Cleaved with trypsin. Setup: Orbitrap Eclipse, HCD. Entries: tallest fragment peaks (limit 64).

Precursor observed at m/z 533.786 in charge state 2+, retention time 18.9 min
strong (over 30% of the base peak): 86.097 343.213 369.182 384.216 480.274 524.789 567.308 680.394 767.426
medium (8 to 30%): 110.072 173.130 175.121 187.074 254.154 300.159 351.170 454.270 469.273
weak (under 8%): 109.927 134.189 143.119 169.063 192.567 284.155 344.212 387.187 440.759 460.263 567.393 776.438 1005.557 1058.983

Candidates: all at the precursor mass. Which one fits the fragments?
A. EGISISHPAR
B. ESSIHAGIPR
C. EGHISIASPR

Best fit: A
Matching the b and y ions to the spectrum gives 13 for A, 2 for B and 4 for C.

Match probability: 0.99
What each peak is:
175.12 → y1 +R
343.21 → y3 +PA
480.27 → y4 +H
567.31 → y5 +S
284.16 → y5^2+
680.39 → y6 +I
767.43 → y7 +S
384.22 → y7^2+
440.76 → y8^2+ +I
469.27 → y9^2+ +G
187.07 → b2 +EG
300.16 → b3 +I
387.19 → b4 +S
460.26 → y9-H2O^2+
169.06 → b2-H2O
369.18 → b4-H2O
524.79 → p-H2O^2+
86.10 → immonium L/I
110.07 → immonium H